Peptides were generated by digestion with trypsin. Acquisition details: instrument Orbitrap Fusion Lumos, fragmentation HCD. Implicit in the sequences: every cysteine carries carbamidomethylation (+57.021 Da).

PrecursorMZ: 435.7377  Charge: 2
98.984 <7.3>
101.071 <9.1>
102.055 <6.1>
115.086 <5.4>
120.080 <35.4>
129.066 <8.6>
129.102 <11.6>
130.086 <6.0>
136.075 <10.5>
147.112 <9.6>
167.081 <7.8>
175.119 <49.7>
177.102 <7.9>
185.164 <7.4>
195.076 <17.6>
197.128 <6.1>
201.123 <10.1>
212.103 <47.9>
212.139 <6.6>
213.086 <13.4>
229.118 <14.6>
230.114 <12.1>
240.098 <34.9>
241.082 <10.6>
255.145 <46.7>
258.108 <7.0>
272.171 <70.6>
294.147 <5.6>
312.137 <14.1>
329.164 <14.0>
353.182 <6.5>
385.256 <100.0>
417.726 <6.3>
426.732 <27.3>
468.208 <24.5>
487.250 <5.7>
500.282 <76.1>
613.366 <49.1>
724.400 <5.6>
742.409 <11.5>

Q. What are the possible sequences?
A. QEIDIPR, 99%

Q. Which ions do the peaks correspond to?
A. y1 = 175.119, y2 = 272.171, y3 = 385.256, y4 = 500.282, y5 = 613.366, y6 = 742.409, b2 = 258.108, y2-NH3 = 255.145, y6-H2O = 724.400, b2-H2O = 240.098, b2-NH3 = 241.082, b3-H2O = 353.182, b4-H2O = 468.208, a1 = 101.071, a2 = 230.114, precursor-H2O++ = 426.732, internal ID-CO = 201.123, internal ID = 229.118, immonium E = 102.055

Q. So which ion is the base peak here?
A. The peak at m/z 385.256 belongs to y3, i.e. the last 3 residues (IPR), charge 1+.

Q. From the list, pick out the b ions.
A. b2.

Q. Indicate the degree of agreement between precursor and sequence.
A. The error is +0.2 ppm, given a calculated m/z of 435.7376.

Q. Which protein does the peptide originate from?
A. Signal-transducing adaptor protein 1 (STAP1, Q9ULZ2), residues 217 to 223.